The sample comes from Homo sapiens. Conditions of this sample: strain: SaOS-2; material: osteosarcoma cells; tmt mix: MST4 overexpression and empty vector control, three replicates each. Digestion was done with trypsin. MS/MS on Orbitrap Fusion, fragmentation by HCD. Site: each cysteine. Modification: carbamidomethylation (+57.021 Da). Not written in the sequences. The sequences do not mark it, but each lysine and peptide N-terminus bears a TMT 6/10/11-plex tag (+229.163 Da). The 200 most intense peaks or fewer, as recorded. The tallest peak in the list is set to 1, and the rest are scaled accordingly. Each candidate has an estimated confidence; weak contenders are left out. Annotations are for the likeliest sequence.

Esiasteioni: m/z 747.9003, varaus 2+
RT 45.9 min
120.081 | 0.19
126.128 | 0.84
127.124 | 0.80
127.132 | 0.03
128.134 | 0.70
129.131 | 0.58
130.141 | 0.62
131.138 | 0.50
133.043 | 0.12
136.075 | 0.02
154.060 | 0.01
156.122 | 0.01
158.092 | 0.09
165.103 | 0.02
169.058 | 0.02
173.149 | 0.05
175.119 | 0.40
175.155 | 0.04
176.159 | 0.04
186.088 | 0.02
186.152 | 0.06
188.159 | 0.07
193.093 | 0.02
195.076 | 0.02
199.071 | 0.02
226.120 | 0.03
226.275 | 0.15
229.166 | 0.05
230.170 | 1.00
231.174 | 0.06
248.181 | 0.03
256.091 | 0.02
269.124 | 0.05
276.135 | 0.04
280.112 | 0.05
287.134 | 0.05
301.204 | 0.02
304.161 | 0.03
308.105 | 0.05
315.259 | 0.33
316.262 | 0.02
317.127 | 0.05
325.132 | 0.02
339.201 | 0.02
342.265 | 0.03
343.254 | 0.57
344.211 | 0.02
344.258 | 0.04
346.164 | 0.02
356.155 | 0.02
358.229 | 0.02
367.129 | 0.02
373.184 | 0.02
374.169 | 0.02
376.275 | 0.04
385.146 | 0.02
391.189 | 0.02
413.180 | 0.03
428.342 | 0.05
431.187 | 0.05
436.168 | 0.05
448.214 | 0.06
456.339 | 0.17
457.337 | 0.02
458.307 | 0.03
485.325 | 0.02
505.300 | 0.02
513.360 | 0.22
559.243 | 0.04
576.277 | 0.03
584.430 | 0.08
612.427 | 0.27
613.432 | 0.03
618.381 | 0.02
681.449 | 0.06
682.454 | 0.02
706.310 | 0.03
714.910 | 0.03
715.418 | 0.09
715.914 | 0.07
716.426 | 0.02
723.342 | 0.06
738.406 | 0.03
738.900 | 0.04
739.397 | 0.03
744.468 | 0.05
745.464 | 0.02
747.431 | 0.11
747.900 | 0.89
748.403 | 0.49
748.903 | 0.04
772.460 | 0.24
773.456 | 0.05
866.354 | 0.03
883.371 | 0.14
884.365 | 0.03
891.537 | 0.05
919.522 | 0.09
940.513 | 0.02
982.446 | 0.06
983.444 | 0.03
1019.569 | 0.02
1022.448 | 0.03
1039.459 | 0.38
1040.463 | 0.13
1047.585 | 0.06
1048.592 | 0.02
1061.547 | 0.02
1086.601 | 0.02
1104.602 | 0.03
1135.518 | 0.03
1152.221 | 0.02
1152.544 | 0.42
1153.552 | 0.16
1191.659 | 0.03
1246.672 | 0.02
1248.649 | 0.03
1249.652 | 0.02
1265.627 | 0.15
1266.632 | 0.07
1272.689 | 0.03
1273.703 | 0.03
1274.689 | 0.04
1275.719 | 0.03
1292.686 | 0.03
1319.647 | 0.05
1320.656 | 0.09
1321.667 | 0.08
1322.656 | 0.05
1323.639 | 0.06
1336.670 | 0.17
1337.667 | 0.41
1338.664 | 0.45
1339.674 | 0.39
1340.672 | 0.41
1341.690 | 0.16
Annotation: 175.119 [y1], 304.161 [y2], 391.189 [y3], 448.214 [y4], 576.277 [y5], 723.342 [y6], 883.371 [y7], 982.446 [y8], 1039.459 [y9], 1152.544 [y10], 343.254 [b1], 456.339 [b2], 513.360 [b3], 612.427 [b4], 772.460 [b5], 919.522 [b6], 1047.585 [b7], 1104.602 [b8], 158.092 [y1-NH3], 287.134 [y2-NH3], 373.184 [y3-H2O], 374.169 [y3-NH3], 431.187 [y4-NH3], 559.243 [y5-NH3], 706.310 [y6-NH3], 866.354 [y7-NH3], 1022.448 [y9-NH3], 1135.518 [y10-NH3], 1086.601 [b8-H2O], 315.259 [a1], 428.342 [a2], 584.430 [a4], 744.468 [a5], 891.537 [a6], 738.900 [p-H2O 2+], 747.900 [p 2+], 186.088 [int(QG)], 276.135 [int(FQ)], 280.112 [int(CF-CO)], 308.105 [int(CF)], 317.127 [int(GVC)], 436.168 [int(CFQ)], 120.081 [imm(F)], 133.043 [imm(C(cam))], 230.170 [cleaved tag], 126.128 [tag reporter], 127.124 [tag reporter], 127.132 [tag reporter], 128.134 [tag reporter], 129.131 [tag reporter], 130.141 [tag reporter], 131.138 [tag reporter], 231.174 [cleaved tag isotope], 316.262 [a1 isotope], 344.258 [b1 isotope], 613.432 [b4 isotope], 739.397 [p-H2O 2+ isotope], 745.464 [a5 isotope], 748.403 [p 2+ isotope], 748.903 [p 2+ 2nd isotope], 983.444 [y8 isotope], 1040.463 [y9 isotope], 1048.592 [b7 isotope], 1153.552 [y10 isotope]
Call: LIGVCFQGSER
Estimated probability: 0.99
PTMs: only the fixed ones | Molecular formula: C62[13C]4H108N17[15N]O19S | Calculated monoisotopic mass: 1493.7863 Da | Explained intensity: 73% | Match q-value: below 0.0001 | Source protein: Tyrosine-protein kinase receptor UFO (AXL, P30530) | Location: 600-610 | Species: Homo sapiens